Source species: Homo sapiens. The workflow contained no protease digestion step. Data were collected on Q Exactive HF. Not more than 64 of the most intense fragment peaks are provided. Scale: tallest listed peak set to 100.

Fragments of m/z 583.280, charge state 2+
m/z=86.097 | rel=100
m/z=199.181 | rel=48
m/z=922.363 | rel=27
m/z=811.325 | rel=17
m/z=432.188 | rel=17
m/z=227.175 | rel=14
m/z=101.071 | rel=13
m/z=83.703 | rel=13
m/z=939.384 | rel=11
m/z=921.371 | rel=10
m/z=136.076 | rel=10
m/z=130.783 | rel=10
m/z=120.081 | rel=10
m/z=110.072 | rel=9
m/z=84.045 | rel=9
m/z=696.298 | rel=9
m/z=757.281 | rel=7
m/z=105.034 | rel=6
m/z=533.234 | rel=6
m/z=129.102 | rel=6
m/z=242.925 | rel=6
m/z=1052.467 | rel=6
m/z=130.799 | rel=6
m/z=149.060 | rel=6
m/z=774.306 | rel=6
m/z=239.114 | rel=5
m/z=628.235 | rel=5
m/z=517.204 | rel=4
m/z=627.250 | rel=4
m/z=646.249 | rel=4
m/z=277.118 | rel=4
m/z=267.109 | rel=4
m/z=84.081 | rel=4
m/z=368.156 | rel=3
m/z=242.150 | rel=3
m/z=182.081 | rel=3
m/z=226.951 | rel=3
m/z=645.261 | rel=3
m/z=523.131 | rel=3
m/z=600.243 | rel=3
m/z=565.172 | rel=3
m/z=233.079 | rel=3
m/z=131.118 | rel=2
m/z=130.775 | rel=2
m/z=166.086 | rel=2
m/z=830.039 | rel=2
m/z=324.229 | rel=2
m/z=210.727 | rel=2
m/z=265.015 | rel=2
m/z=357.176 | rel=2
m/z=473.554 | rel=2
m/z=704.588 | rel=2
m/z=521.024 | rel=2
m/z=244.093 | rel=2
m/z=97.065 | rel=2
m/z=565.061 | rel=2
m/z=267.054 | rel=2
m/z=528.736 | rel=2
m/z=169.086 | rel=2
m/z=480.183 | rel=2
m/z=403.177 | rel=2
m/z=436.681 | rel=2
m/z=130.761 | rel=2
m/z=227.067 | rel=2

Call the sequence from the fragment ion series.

For precursor m/z 583.280 and charge 2+: neutral mass 1164.545 Da.

y series, reading in from the C-terminus, initial value water plus a proton (19.018):
y1 166.086: +147.068 = F
y3 432.188: +266.102 = a gap consistent with E + H
y4 533.234: +101.046 = T
y5 696.298: +163.064 = Y
y6 811.325: +115.027 = D
y7 939.384: +128.059 = Q
y8 1052.467: +113.083 = L/I
Gap between the last y ion and the whole peptide (MH+): 113.09 = L/I

From these steps alone: LLQDYT<gap 266.102>F. Leu and Ile weigh the same, so both are written L.

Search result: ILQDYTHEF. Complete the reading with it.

266.102: HE, 266.102 by calculation
Its calculated mass is 1164.545 Da, and the precursor gives 1164.545.

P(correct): 99%
Labelled peaks:
* 84.05 = imm. E-H2O
* 86.10 = imm. L/I
* 101.07 = imm. Q
* 110.07 = imm. H
* 120.08 = imm. F
* 136.08 = imm. Y
* 166.09 = y1
* 199.18 = a2
* 227.18 = b2
* 239.11 = int. TH
* 242.15 = int. LQ
* 244.09 = int. QD
* 267.11 = int. HE
* 277.12 = y2-H2O
* 357.18 = int. LQD
* 368.16 = int. THE
* 432.19 = y3
* 517.20 = int. DYTH
* 533.23 = y4
* 696.30 = y5
* 811.33 = y6
* 921.37 = y7-H2O
* 922.36 = y7-NH3
* 939.38 = y7
* 1052.47 = y8